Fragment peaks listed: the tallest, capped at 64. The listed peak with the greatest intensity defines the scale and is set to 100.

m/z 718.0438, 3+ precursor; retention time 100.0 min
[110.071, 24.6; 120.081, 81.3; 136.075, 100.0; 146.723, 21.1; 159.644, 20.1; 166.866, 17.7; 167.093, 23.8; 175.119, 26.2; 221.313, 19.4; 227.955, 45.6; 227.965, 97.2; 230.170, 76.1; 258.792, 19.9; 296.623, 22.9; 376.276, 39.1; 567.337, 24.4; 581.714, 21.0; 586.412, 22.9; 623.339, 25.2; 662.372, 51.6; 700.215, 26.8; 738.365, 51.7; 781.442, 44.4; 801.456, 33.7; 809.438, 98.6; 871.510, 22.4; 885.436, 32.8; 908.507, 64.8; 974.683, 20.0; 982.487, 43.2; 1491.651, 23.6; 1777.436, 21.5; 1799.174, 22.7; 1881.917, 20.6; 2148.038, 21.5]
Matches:
1. [+229.1629]-DFLGFVVYPFDC[+57.0215]SK[+229.1629], 0.99
Modified residues: a TMT 6/10/11-plex tag on the N-terminus, carbamidomethylation on C12 and a TMT 6/10/11-plex tag on K14
Chemical formula: C97[13C]8H152N18[15N]2O26S
Calculated monoisotopic mass: 2151.1116 Da
Precursor mass error: -1.0 ppm
Share of listed intensity explained: 53%
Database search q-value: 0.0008
Protein: Tequila, isoform G (teq, Q9VSU2)
Location: 1397-1410
Precursor neutral mass: 2151.110 Da
Order not fixed by the main ion series: D1-G4, V7-Y8, C12-S13
Explained peaks: 376.276 y1 | 623.339 y3 | 738.365 y4 | 885.436 y5 | 982.487 y6 | 662.372 b4 | 809.438 b5 | 908.507 b6 | 781.442 a5 | 120.081 imm F | 136.075 imm Y | 230.170 cleaved tag

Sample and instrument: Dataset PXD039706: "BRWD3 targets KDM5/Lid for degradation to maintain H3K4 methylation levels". The sample under study is from Drosophila melanogaster. Sample details: material: embryos; time: 18-24 h after egg laying; extract: anti-HA immunoprecipitation; mixed conditions: BRWD3-HA IP and Oregon-R control IP, 3 replicates each. Digest: trypsin. Fragmentation by HCD; spectra measured on Orbitrap Fusion.